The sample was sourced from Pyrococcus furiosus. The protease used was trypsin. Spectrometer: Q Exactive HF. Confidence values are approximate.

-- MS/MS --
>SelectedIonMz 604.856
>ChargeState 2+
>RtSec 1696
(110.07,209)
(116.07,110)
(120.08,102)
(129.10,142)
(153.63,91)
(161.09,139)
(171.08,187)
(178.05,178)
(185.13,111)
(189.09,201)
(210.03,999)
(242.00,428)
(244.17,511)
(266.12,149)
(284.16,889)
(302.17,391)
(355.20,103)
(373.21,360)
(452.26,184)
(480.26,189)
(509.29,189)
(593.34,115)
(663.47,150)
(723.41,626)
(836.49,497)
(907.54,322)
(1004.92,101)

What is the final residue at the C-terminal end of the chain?
Lysine, K.

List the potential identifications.
1. STLALTIAGHPK (99%)

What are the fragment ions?
284.16: b3-H2O, 723.41: y7, 244.17: y2, 836.49: y8, 302.17: b3, 373.21: b4, 907.54: y9, 110.07: imm. H, 189.09: b2, 509.29: y5, 171.08: b2-H2O, 266.12: int AGH, 129.10: y1-H2O, 161.09: a2, 185.13: int LA, 355.20: b4-H2O

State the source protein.
Fe-S cluster assembly ATPase SufC (sufC, A0A5C0XRP1), residues 41 to 52.

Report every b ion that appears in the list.
b2, b3 and b4.

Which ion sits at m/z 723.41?
At m/z 723.41: y7, corresponding to the last 7 residues (TIAGHPK), charge 1+.

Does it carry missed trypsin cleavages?
Zero missed sites.